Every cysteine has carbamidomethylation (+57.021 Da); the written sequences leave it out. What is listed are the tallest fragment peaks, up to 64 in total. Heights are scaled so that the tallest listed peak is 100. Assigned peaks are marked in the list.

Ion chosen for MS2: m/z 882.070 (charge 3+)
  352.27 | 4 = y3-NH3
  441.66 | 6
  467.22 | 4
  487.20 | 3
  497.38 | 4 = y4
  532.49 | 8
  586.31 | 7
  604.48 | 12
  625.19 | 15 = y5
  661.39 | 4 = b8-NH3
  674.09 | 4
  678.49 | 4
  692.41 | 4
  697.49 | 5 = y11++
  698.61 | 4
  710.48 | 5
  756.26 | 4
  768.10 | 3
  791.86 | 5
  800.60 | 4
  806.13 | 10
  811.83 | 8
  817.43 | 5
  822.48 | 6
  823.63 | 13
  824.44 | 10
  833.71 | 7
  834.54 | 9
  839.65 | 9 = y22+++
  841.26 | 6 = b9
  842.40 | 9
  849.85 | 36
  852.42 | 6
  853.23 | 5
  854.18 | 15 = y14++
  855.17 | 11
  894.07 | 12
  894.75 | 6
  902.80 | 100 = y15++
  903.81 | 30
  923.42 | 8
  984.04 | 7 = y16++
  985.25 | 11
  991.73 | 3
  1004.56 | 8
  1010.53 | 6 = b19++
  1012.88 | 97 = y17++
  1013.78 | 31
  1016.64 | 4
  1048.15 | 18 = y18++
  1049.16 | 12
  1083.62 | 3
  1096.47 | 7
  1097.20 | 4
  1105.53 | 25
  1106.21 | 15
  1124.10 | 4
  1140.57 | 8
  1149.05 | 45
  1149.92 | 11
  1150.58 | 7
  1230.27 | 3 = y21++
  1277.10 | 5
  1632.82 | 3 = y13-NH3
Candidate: GAGYSNAGYPGQQQQQQQQQQHGR
Chance of being right: 90%
Bonds covered: 10 of 23
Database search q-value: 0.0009
Protein match: Uncharacterized protein CG7065 (CG7065, Q7YZA2)
Protein's organism: Drosophila melanogaster
Termini: one end was not made by the enzyme
Order not shown by the fragments: G1-A2, Y4-N6, G11-Q13, Q21-R24

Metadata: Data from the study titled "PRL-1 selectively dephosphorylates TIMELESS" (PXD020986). The analysed material came from Drosophila melanogaster. Sample conditions: strain: S2; material: cells, immunoprecipitated gel band. The digesting enzyme was trypsin. MS2 spectra: CID, acquired on LTQ Orbitrap Elite. Fragment m/z values are accurate only to about 0.5.